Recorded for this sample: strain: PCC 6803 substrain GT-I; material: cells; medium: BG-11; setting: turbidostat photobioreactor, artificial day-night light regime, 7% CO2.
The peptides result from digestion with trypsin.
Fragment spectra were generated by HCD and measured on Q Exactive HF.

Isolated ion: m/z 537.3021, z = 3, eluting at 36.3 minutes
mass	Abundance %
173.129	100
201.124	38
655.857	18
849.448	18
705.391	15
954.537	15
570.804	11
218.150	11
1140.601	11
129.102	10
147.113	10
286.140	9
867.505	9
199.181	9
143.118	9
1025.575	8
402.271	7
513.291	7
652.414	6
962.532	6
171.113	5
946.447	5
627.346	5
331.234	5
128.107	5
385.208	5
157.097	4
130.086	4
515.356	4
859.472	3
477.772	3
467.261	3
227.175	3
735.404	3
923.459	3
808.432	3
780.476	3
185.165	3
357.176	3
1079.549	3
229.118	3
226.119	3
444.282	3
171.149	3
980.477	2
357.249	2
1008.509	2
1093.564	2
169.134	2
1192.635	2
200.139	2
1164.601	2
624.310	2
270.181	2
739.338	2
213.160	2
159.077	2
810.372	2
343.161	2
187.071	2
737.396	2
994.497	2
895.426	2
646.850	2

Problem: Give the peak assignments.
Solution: 147.113 y1, 218.150 y2, 331.234 y3, 402.271 y4, 515.356 y5, 652.414 y6, 780.476 y7, 867.505 y8, 954.537 y9, 477.772 y9++, 1025.575 y10, 513.291 y10++, 1140.601 y11, 570.804 y11++, 627.346 y12++, 655.857 y13++, 705.391 y14++, 201.124 b2, 129.102 y1-H2O, 130.086 y1-NH3, 200.139 y2-H2O, 646.850 y13-H2O++, 173.129 a2, 143.118 internal GL-CO, 157.097 internal VG, 159.077 internal AS, 171.113 internal GL, 187.071 internal DA, 229.118 internal LD, 270.181 internal VGL, 286.140 internal GLD, 357.176 internal GLDA, 385.208 internal VGLD

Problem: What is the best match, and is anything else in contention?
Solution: TVVGLDASSQHLALAK (confidence 0.99)

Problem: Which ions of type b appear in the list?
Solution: b2.